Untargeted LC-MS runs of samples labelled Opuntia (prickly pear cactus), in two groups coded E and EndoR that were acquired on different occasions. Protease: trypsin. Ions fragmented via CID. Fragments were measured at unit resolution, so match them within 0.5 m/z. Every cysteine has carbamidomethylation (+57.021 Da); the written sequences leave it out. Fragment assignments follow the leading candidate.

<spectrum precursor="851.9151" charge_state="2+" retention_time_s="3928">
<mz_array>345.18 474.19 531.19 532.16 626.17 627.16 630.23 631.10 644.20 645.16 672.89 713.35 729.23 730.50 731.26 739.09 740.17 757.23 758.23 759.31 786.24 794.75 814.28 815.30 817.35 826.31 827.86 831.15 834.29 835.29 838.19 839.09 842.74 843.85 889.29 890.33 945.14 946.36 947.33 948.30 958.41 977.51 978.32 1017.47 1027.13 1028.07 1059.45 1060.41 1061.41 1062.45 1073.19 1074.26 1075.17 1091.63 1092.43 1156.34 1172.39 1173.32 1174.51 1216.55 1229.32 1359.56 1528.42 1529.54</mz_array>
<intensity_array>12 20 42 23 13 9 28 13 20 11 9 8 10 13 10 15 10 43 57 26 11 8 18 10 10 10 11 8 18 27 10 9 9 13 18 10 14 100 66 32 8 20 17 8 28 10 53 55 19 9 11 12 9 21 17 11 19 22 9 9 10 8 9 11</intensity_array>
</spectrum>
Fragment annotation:
345.18  y3
474.19  y4
531.19  y5
630.23  y6
758.23  y7
889.29  y8
946.36  y9
1059.45  y10
672.89  y13++
730.50  y14++
644.20  b6
757.23  b7
814.28  b8
1172.39  b11
1229.32  b12
626.17  b6-H2O
729.23  a7
786.24  a8
842.74  parent-H2O++
631.10  y6 isotope
645.16  b6 isotope
759.31  y7 isotope
815.30  b8 isotope
890.33  y8 isotope
947.33  y9 isotope
Proposed peptide: GWDEGVLGMQVGEVAR, 0.99
Modified residues: none
Chemical formula: C73H115N21O24S
Calculated monoisotopic mass: 1701.8145 Da
Mass error: +0.7 ppm
Explained intensity: 53%
Bonds covered: 10 of 15
Measured neutral mass: 1701.816 Da